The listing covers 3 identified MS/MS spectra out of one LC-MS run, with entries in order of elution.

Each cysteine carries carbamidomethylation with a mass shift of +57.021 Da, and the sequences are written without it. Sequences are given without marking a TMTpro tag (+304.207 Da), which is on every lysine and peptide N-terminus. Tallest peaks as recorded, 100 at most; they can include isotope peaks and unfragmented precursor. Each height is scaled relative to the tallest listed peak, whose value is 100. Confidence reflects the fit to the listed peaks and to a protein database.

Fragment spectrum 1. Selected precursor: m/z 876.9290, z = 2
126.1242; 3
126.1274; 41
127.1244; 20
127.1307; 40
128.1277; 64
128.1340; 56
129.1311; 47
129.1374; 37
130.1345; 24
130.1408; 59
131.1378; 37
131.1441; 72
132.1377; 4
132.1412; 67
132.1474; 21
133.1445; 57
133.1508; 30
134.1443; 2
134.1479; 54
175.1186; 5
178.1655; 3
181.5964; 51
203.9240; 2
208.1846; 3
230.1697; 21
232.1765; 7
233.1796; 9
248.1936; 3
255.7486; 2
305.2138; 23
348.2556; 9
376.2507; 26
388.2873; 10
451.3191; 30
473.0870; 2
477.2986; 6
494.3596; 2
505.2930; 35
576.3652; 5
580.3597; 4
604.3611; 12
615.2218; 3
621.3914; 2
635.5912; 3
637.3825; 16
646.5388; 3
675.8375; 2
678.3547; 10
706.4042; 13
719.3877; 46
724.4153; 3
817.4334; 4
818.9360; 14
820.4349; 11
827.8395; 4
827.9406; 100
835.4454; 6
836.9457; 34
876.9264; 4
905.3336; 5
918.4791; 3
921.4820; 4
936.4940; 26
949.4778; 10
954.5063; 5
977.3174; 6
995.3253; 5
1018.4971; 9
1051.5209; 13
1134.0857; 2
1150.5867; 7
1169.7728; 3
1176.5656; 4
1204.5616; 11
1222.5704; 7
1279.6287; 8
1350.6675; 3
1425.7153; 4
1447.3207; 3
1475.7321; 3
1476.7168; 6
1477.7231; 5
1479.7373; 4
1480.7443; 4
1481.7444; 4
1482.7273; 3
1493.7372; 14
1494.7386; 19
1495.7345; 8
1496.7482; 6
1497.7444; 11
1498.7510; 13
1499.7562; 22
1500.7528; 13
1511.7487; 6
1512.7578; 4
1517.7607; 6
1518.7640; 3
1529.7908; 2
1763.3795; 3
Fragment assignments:
- 451.32: y1
- 580.36: y2
- 637.38: y3
- 376.25: b1
- 505.29: b2
- 604.36: b3
- 719.39: b4
- 820.43: b5
- 949.48: b6
- 706.40: y4-98
- 835.45: y5-98
- 936.49: y6-98
- 1051.52: y7-98
- 1150.59: y8-98
- 1279.63: y9-98
- 1018.50: b7-98
- 1204.56: b9-98
- 348.26: a1
- 477.30: a2
- 576.37: a3
- 921.48: a6
- 827.94: precursor-98^2+
- 876.93: precursor^2+
- 305.21: tag ion
- 126.12: reporter
- 126.13: reporter
- 127.12: reporter
- 127.13: reporter
- 128.13: reporter
- 128.13: reporter
- 129.13: reporter
- 129.14: reporter
- 130.13: reporter
- 130.14: reporter
- 131.14: reporter
- 131.14: reporter
- 132.14: reporter
- 132.14: reporter
- 132.15: reporter
- 133.14: reporter
- 133.15: reporter
- 134.14: reporter
- 134.15: reporter
Plausible peptides: {"AEVDTES(ph)GEK": "99%"}

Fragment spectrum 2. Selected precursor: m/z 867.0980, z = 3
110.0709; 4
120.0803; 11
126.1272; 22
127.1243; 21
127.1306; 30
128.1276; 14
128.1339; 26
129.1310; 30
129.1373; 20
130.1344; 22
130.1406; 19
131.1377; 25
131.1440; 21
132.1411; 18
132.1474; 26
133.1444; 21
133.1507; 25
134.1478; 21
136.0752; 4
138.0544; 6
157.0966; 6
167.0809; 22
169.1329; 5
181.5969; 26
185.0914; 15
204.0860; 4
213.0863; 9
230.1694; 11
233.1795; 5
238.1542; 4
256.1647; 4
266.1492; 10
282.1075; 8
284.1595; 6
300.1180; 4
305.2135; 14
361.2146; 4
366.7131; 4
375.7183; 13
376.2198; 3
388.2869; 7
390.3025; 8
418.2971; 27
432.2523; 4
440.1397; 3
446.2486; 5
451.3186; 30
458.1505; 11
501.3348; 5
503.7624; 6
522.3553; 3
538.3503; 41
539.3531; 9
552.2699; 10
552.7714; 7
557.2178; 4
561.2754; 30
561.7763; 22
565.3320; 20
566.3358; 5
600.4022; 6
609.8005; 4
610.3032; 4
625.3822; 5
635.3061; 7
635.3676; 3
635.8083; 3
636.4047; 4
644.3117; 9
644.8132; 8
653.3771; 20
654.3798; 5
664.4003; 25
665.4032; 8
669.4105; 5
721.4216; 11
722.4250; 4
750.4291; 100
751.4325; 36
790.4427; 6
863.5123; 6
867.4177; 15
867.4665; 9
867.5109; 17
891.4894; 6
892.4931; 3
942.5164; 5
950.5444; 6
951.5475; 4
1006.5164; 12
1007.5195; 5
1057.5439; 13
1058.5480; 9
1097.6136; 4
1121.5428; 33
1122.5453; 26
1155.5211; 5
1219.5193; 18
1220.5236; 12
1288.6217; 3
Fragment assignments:
- 451.32: y1
- 538.35: y2
- 653.38: y3
- 750.43: y4
- 375.72: y4^2+
- 863.51: y5
- 950.54: y6
- 1097.61: y7
- 418.30: b1
- 565.33: b2
- 664.40: b3
- 721.42: b4
- 1219.52: b8
- 635.37: y3-18
- 366.71: y4-18^2+
- 501.33: b2-64
- 600.40: b3-64
- 790.44: b5-98
- 891.49: b6-98
- 1006.52: b7-98
- 1121.54: b8-98
- 1155.52: b8-64
- 390.30: a1
- 636.40: a3
- 157.10: int. VG
- 167.08: int. PS-18
- 185.09: int. PS
- 213.09: int. DP
- 266.15: int. PSV-18
- 282.11: int. DPS-18
- 284.16: int. PSV
- 300.12: int. DPS
- 120.08: imm(F)
- 305.21: tag ion
- 126.13: reporter
- 127.12: reporter
- 127.13: reporter
- 128.13: reporter
- 128.13: reporter
- 129.13: reporter
- 129.14: reporter
- 130.13: reporter
- 130.14: reporter
- 131.14: reporter
- 131.14: reporter
- 132.14: reporter
- 132.15: reporter
- 133.14: reporter
- 133.15: reporter
- 134.15: reporter
- 376.22: y4^2+ isotope
- 539.35: y2 isotope
- 566.34: b2 isotope
- 654.38: y3 isotope
- 665.40: b3 isotope
- 722.43: b4 isotope
- 751.43: y4 isotope
- 892.49: b6-98 isotope
- 951.55: y6 isotope
- 1007.52: b7-98 isotope
- 1122.55: b8-98 isotope
- 1220.52: b8 isotope
Plausible peptides: {"IM(ox)VGS(ph)TDDPSVFSLPDSK": "85%", "IM(ox)VGST(ph)DDPSVFSLPDSK": "15%"}
The peaks do not settle the modification site.

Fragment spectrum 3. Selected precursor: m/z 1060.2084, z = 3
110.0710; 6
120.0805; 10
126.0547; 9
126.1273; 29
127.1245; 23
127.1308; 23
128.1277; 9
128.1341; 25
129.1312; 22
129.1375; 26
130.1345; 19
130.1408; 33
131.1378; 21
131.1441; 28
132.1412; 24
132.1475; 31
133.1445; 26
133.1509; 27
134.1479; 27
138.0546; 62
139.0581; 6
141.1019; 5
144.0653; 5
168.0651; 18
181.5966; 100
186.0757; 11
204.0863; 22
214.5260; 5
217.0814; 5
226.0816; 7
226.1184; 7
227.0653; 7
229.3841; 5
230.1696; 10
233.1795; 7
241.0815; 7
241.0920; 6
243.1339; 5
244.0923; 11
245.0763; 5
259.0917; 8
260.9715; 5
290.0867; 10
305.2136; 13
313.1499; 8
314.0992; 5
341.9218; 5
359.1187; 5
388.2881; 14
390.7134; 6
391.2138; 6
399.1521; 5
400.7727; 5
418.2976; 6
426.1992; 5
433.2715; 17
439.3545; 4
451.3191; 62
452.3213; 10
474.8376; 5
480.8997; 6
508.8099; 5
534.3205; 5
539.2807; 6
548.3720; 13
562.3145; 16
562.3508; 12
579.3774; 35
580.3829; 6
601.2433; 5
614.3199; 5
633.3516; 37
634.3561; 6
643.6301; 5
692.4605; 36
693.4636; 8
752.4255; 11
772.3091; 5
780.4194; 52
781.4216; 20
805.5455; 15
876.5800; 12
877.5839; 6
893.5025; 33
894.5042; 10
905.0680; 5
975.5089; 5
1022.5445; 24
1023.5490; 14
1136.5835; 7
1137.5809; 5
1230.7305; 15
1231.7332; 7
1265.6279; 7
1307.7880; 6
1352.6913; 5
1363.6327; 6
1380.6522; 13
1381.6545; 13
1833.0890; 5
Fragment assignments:
- 451.32: y1
- 579.38: y2
- 692.46: y3
- 805.55: y4
- 876.58: y5
- 433.27: b1
- 562.31: b2
- 633.35: b3
- 780.42: b4
- 893.50: b5
- 1022.54: b6
- 1136.58: b7
- 1265.63: b8
- 1380.65: b9
- 562.35: y2-17
- 1230.73: y9-98
- 1363.63: b9-17
- 534.32: a2
- 752.43: a4
- 217.08: int. ED-28
- 226.08: int. EN-18
- 227.07: int. ED-18
- 243.13: int. LE
- 244.09: int. EN
- 245.08: int. ED
- 359.12: int. NED
- 120.08: imm(F)
- 305.21: tag ion
- 126.13: reporter
- 127.12: reporter
- 127.13: reporter
- 128.13: reporter
- 128.13: reporter
- 129.13: reporter
- 129.14: reporter
- 130.13: reporter
- 130.14: reporter
- 131.14: reporter
- 131.14: reporter
- 132.14: reporter
- 132.15: reporter
- 133.14: reporter
- 133.15: reporter
- 134.15: reporter
- 452.32: y1 isotope
- 580.38: y2 isotope
- 634.36: b3 isotope
- 693.46: y3 isotope
- 781.42: b4 isotope
- 877.58: y5 isotope
- 894.50: b5 isotope
- 1023.55: b6 isotope
- 1137.58: b7 isotope
- 1231.73: y9-98 isotope
- 1381.65: b9 isotope
Plausible peptides: {"QEAFLENEDLGNSVGS(ph)VEALLQK": "85%", "QEAFLENEDLGNS(ph)VGSVEALLQK": "10%"}
The peaks do not settle the modification site.

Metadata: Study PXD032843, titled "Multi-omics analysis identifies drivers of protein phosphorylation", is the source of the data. Species of origin: Mus musculus. Recorded for this sample: strain: Collaborative Cross strains (mixed in multiplex); material: heart; treatment: fasted 6 hours; extract: Fe-NTA phosphopeptide enrichment; multiplexed samples: male and female mice of 58 Collaborative Cross strains plus pooled reference. The proteins had been digested by trypsin. Ion dissociation was performed by HCD.